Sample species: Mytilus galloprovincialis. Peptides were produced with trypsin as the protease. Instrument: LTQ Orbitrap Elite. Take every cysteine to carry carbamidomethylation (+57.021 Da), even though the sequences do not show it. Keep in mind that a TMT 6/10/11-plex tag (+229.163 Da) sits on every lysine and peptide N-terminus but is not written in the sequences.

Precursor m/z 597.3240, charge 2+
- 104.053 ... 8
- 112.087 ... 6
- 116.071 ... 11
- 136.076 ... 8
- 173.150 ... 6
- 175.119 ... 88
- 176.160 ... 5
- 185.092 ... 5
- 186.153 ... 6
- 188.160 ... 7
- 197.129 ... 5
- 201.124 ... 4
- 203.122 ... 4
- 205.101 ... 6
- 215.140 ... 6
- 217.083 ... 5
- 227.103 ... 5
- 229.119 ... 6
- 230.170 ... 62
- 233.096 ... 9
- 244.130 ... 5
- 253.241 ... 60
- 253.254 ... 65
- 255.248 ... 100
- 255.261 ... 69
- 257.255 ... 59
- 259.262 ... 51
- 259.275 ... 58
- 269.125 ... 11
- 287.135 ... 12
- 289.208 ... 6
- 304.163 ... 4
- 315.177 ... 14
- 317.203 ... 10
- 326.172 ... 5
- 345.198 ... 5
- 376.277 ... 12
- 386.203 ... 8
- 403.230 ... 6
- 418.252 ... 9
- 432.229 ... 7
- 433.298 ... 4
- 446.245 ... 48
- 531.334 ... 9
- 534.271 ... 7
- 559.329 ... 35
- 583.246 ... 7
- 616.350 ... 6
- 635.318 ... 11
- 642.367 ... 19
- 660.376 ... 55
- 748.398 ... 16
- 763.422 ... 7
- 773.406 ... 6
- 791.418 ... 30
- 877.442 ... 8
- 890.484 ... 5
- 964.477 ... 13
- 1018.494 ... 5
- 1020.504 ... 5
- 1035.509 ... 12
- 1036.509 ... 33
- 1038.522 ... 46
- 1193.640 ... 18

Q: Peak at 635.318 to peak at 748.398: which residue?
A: The distance between the peaks is 113.080, which fits the residue mass of leucine or isoleucine (L/I), 113.084.

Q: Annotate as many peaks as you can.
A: 175.12 y1 | 304.16 y2 | 403.23 y3 | 534.27 y4 | 635.32 y5 | 748.40 y6 | 877.44 y7 | 317.20 b1 | 446.25 b2 | 559.33 b3 | 660.38 b4 | 791.42 b5 | 890.48 b6 | 287.14 y2-NH3 | 386.20 y3-NH3 | 642.37 b4-H2O | 773.41 b5-H2O | 289.21 a1 | 418.25 a2 | 531.33 a3 | 763.42 a5 | 1193.64 precursor | 104.05 immonium M | 112.09 immonium R-NH3 | 230.17 tag ion

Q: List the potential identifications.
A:
- SEITMVER, probability 99%

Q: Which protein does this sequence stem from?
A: Solute carrier family 25 (Mitochondrial phosphate transporter), member 23/24/25/41 (MGAL_10B016271, A0A8B6GJA5), residues 377 to 384.

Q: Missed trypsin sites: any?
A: There are none.

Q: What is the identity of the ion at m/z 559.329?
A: m/z 559.329 is b3: the first 3 residues (SEI), charge 1+.

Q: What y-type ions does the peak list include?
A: y1, y2, y3, y4, y5, y6 and y7.